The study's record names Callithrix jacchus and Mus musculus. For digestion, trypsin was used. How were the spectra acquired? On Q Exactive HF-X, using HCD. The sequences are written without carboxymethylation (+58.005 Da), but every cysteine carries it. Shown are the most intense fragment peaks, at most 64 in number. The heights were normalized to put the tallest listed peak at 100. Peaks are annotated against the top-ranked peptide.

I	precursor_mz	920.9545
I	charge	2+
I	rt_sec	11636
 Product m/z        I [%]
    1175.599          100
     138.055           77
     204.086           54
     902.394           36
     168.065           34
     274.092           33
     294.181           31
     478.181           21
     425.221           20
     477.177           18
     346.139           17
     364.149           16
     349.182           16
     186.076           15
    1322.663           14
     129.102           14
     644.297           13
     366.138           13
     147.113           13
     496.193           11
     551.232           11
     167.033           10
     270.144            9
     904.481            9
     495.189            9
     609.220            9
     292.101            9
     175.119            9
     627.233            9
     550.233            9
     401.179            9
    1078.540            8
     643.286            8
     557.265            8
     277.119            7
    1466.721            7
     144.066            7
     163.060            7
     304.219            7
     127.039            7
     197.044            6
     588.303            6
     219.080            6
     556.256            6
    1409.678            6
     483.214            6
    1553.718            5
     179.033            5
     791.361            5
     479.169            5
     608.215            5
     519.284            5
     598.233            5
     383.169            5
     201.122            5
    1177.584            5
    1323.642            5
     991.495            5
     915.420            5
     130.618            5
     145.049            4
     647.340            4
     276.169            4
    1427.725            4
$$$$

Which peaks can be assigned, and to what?
175.119 [y1]; 349.182 [y3]; 519.284 [y5]; 647.340 [y6]; 904.481 [y9]; 1078.540 [y11]; 1175.599 [y12]; 588.303 [y12^2]; 1322.663 [y13]; 1466.721 [y15]; 270.144 [b3-18]

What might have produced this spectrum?
SSISGSFPSSGSLQAVSSR, 99%

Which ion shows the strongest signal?
The signal at m/z 1175.599 is annotated y12: the last 12 residues (PSSGSLQAVSSR), charge 1+.